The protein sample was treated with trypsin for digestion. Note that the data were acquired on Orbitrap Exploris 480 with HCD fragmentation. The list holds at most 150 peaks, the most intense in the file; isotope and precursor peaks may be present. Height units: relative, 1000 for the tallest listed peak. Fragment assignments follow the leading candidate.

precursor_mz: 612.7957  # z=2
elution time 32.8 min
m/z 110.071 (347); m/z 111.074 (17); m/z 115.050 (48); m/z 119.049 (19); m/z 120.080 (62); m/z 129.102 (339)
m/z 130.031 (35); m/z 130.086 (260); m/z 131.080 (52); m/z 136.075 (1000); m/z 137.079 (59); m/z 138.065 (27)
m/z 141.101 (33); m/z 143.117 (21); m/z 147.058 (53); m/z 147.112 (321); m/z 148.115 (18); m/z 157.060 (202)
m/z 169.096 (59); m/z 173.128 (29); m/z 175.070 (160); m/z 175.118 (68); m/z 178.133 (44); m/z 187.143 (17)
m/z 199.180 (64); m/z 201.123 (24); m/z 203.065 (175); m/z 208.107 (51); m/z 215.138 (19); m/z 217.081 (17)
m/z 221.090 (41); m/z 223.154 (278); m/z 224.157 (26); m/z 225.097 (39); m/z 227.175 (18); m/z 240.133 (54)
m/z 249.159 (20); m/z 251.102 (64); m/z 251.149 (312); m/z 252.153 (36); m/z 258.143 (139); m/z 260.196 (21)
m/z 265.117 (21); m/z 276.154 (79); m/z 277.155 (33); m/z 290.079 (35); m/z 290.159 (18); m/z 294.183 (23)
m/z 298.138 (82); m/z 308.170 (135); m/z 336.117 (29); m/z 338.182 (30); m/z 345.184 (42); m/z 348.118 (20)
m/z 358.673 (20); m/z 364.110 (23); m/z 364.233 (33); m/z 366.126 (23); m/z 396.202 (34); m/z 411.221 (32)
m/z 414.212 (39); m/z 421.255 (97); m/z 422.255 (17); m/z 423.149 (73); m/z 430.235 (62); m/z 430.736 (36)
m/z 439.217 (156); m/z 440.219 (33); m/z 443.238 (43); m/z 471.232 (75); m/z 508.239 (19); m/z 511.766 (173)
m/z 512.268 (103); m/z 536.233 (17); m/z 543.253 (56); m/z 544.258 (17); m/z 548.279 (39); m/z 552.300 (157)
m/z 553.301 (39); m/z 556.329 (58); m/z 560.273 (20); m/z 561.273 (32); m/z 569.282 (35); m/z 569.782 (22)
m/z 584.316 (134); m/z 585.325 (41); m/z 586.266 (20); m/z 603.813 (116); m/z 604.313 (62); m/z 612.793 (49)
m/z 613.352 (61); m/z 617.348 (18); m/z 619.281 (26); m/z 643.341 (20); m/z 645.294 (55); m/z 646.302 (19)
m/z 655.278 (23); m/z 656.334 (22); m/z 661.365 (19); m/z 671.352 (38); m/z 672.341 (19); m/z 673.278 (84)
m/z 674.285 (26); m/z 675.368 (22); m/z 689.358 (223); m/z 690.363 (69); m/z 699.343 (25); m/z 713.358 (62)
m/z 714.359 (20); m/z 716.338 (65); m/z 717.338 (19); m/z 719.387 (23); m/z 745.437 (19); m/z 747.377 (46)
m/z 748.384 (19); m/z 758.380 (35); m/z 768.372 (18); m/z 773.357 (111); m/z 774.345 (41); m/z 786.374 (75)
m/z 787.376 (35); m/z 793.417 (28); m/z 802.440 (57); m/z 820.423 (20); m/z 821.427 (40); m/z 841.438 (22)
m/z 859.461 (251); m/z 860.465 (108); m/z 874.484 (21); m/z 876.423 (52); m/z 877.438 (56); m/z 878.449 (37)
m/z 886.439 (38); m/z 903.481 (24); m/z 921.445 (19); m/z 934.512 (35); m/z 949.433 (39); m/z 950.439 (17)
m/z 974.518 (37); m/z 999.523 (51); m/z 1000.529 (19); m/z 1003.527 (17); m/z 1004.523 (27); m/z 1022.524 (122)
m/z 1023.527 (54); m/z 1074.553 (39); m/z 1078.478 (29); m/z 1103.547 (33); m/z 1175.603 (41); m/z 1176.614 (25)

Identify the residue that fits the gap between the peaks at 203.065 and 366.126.
The step is 163.061; tyrosine (Y) has residue mass 163.063 and matches it.

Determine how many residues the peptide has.
Residue count: 10.

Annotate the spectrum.
136.075 immonium Y, 110.071 immonium H, 129.102 y1-H2O, 147.112 y1, 251.149 int. LH, 223.154 int. LH-CO, 130.086 y1-NH3, 859.461 y7, 689.358 y5, 203.065 b2, 511.766 y8^2, 175.070 a2, 552.300 y4, 439.217 y3, 258.143 y2-H2O, 308.170 int. GLH, 1022.524 y8, 860.465 y7+i, 512.268 y8^2+i, 421.255 int. GLHL, 276.154 y2, 471.232 int. YGLH, 786.374 b7, 423.149 b4, 690.363 y5+i, 430.235 y7^2, 137.079 immonium Y+i, 802.440 y6, 543.253 int. HLYE, 1023.527 y8+i, 612.793 precursor^2, 345.184 y5^2, 221.090 int. YG, 414.212 int. HLY, 553.301 y4+i, 949.433 b8, 671.352 y5-H2O, 430.736 y7^2+i, 252.153 int. LH+i, 758.380 a7, 569.282 y9^2, 787.376 b7+i, 440.219 y3+i, 364.233 int. LHL, 277.155 int. LY, 336.117 int. DYG, 1078.478 b9, 1004.523 y8-H2O, 224.157 int. LH-CO+i, 655.278 b6-H2O, 366.126 b3, 569.782 y9^2+i, 560.273 y9-H2O^2, 249.159 int. LY-CO, 348.118 b3-H2O, 508.239 a5, 921.445 a8, 148.115 y1+i, 111.074 immonium H+i, 422.255 int. GLHL+i, 544.258 int. HLYE+i, 536.233 b5, 950.439 b8+i

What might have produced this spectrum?
SDYGLHLYEK
Estimated confidence: confident
Alternatives: -

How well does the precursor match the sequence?
The expected m/z is 612.7984, making the error -4.4 ppm.

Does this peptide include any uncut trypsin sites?
No, none.

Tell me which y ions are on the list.
y1, y2, y3, y4, y5, y6, y7, y8 and y9.

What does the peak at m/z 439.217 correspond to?
At m/z 439.217 the ion is y3, which denotes the last 3 residues (YEK), charge 1+.